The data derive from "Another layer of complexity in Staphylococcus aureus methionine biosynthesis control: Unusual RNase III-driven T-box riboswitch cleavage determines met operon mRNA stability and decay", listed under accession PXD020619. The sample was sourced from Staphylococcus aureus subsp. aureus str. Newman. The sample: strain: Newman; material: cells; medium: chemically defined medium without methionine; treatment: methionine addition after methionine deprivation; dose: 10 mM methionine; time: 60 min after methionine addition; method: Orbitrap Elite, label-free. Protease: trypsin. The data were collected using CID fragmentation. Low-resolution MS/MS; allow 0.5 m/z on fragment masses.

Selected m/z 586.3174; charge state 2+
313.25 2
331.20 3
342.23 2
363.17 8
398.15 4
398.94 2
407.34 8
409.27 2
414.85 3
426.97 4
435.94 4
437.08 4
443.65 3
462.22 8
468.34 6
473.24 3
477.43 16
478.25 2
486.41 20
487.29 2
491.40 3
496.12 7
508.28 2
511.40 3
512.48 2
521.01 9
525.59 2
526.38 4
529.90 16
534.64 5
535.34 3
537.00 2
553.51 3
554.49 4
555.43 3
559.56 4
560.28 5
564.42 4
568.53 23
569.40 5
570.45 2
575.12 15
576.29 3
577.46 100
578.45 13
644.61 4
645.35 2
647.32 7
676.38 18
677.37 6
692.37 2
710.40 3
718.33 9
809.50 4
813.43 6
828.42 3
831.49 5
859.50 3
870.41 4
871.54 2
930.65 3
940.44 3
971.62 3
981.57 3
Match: LSTGHTLVMGR (0.99)
Modified residues: none
Formula: C49H86N16O15S
Theoretical neutral mass: 1170.6179 Da
Precursor error: +2.0 ppm
Intensity explained: 54%
Cleavages seen: 8 of 10
Observed mass: 1170.620 Da
Stretches of unproven order: T6-L7, G10-R11
Annotated peaks: 331.20 (a4), 363.17 (y3), 407.34 (y7++), 462.22 (y4), 477.43 (y9-H2O++), 478.25 (b5-H2O), 486.41 (y9++), 521.01 (y10-H2O++), 529.90 (y10++), 577.46 (precursor-H2O++), 676.38 (y6), 677.37 (y6 iso1), 692.37 (b7-H2O), 710.40 (b7), 809.50 (b8), 813.43 (y7), 870.41 (y8), 871.54 (y8 iso1), 940.44 (b9)